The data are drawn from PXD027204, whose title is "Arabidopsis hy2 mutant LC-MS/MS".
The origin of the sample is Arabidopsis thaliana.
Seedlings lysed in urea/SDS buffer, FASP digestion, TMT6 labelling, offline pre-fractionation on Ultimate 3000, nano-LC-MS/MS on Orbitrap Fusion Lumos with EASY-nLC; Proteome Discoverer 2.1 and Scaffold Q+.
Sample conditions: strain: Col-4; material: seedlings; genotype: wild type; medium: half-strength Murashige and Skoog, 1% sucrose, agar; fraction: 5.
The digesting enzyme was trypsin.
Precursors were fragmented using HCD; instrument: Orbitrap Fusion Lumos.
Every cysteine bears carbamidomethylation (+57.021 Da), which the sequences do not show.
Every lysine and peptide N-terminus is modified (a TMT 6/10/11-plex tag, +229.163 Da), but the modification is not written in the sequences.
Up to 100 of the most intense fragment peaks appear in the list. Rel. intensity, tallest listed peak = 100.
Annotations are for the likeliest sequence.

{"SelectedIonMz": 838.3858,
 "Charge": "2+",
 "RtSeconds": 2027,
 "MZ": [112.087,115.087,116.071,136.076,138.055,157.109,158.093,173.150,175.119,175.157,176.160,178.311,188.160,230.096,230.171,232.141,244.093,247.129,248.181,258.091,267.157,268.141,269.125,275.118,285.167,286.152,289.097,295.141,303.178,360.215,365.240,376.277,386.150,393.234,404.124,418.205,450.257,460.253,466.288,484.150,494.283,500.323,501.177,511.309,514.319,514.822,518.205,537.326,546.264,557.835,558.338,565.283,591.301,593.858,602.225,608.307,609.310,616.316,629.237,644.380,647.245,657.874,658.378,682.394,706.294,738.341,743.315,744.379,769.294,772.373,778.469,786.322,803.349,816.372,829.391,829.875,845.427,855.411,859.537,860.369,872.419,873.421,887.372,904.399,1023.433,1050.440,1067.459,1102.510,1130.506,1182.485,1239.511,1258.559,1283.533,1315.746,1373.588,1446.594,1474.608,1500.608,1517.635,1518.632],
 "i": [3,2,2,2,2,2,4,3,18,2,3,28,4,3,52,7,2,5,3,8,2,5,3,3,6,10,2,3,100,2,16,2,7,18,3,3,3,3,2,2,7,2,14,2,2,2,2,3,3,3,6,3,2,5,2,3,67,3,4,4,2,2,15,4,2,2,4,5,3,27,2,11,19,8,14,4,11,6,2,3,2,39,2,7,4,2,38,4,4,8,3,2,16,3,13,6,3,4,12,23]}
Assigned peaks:
y1: 175.119
y2: 303.178
y3: 418.205
y4: 546.264
y5: 706.294
y6: 803.349
y7: 904.399
y8: 1067.459
y9: 1182.485
y10: 1283.533
b1: 393.234
b2: 494.283
b3: 609.310
b4: 772.373
b5: 873.421
b7: 1130.506
b8: 1258.559
b9: 1373.588
y1-H2O: 157.109
y1-NH3: 158.093
y2-H2O: 285.167
y2-NH3: 286.152
y6-NH3: 786.322
y7-NH3: 887.372
y8-NH3: 1050.440
b3-H2O: 591.301
b5-H2O: 855.411
a1: 365.240
a2: 466.288
a4: 744.379
a5: 845.427
a7: 1102.510
parent-NH3++: 829.875
int PC-CO: 230.096
int QD: 244.093
int PC: 258.091
int CQ: 289.097
int PCQ: 386.150
int CQD: 404.124
int PCQD: 501.177
int PCQDQ: 629.237
R-NH3 immonium: 112.087
Y immonium: 136.076
whole tag: 230.171
Match: YTDYTPCQDQR (confidence 0.99)
Modified residues: only the fixed ones | Calculated monoisotopic mass: 1674.7511 Da | Error: +3.6 ppm | Cleavages seen: 10 of 10 | From protein: Probable methyltransferase PMT2 (At1g26850, B9DFI7) | Species: Arabidopsis thaliana | Observed mass: 1674.757 Da | Order not fixed by the main ion series: none